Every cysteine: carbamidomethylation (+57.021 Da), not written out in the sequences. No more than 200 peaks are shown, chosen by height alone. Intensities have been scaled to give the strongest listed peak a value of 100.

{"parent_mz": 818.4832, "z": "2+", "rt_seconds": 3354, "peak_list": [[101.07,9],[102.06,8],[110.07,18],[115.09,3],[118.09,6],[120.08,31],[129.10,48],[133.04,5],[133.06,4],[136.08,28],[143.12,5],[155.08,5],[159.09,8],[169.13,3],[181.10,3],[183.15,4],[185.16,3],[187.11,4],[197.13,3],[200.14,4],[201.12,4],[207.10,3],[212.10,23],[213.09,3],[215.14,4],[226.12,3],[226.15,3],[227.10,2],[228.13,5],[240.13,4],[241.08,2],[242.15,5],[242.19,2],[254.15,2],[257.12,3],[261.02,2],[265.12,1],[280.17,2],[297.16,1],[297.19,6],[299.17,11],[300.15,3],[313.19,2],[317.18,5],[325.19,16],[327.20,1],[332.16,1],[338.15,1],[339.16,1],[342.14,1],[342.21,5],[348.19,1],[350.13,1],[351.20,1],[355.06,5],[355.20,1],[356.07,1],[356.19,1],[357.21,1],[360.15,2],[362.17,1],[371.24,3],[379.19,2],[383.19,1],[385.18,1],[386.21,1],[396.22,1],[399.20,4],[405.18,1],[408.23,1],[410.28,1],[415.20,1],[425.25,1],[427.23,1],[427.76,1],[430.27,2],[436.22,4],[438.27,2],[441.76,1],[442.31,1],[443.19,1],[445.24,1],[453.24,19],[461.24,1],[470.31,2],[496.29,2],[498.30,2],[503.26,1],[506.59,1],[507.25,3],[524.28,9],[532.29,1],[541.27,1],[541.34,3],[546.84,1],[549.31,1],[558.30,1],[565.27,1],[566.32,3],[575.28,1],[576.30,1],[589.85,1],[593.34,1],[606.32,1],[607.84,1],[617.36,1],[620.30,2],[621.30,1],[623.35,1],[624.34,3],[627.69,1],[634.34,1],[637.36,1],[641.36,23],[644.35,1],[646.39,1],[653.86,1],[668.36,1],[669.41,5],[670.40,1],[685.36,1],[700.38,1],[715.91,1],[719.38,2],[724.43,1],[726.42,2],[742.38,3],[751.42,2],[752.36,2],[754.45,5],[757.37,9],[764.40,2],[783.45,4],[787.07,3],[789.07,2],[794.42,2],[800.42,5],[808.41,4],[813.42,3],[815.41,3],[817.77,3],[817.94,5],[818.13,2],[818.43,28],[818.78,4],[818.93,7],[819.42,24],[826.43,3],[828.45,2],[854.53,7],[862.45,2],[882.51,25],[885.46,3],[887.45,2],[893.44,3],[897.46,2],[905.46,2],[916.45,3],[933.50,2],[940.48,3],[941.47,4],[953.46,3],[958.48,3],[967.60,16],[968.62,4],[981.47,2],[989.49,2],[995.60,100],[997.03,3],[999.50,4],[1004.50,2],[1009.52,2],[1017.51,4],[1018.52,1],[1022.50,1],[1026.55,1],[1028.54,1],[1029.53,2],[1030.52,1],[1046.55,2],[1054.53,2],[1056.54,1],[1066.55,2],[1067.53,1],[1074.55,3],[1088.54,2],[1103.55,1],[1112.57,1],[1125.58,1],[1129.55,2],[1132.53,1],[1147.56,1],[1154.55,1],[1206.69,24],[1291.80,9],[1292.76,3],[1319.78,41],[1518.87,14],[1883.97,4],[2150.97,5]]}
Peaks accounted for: y1 +V 118.09 | y3 +QA 317.18 | y4 +I 430.27 | y6 +PN 641.36 | y7 +L 754.45 | b4 470.31 | b5 +A 541.34 | b6 +Q 669.41 | b7 +G 726.42 | b8 +G 783.45 | b9 +V 882.51 | b9++ 441.76 | b10 +L 995.60 | b10++ 498.30 | b11++ +P 546.84 | b12 +N 1206.69 | b13 +I 1319.78 | b14++ +Q 724.43 | b15 +A 1518.87 | y3-H2O 299.17 | y3-NH3 300.15 | y6-NH3 624.34 | b14-NH3++ 715.91 | a10 967.60 | AQG internal 257.12 | IAQ internal 313.19 | LPN internal 325.19 | GGVL internal 327.20 | NIQ internal 356.19 | NIQA internal 427.23 | LPNI internal 438.27 | PNIQ internal 453.24 | PNIQA internal 524.28
Potential peptides:
1. RVTIAQGGVLPNIQAV (prob. 99%)
Modified residues: none | Formula: C72H126N22O21 | Share of listed intensity explained: 38% | Bond coverage: 12 of 15 | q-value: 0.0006 | Order not fixed by the main ion series: R1-I4

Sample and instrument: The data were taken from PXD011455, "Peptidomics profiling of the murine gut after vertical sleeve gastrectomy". Taxonomy: Mus musculus. Experimental condition: extract: 80% acetonitrile supernatant, HLB solid phase extraction, reduced and alkylated peptides. Data were acquired on peptides that had not been treated with a protease. These spectra were measured on Q Exactive.